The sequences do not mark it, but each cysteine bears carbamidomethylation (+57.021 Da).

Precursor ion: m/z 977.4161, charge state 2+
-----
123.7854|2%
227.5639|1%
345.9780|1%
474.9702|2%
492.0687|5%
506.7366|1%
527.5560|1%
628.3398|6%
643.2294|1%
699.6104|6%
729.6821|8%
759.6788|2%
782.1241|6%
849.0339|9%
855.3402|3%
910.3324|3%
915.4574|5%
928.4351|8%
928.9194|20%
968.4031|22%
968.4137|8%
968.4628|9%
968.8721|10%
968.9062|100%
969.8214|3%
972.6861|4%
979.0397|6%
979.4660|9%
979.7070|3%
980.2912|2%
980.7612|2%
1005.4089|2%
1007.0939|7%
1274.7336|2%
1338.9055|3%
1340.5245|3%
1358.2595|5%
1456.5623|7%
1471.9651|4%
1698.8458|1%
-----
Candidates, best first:
  QAREES(+79.97)EESEAEPVQR, probable
PTMs: phosphorylation on S6; Calculated mass: 1952.8113 Da; Error: +3.3 ppm; Explained intensity: 49%; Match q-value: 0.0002; From protein: HIRA-interacting protein 3 (HIRIP3, Q9BW71); Position in protein: 191-206; Organism: Homo sapiens; Precursor neutral mass: 1952.818 Da
Fragment matches: precursor-NH3 2+ at 968.91; precursor-H2O 2+ at 968.40; precursor-H3PO4 2+ at 928.44; y5 at 628.34; y8 at 915.46; b7 at 910.33; y11 at 1340.52

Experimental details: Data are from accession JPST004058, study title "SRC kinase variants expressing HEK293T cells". In terms of species, the sample is from Homo sapiens. Recorded for this sample: strain: HEK293T; material: cell lysate; extract: TiO2 phosphopeptide enrichment. The digest was prepared with trypsin.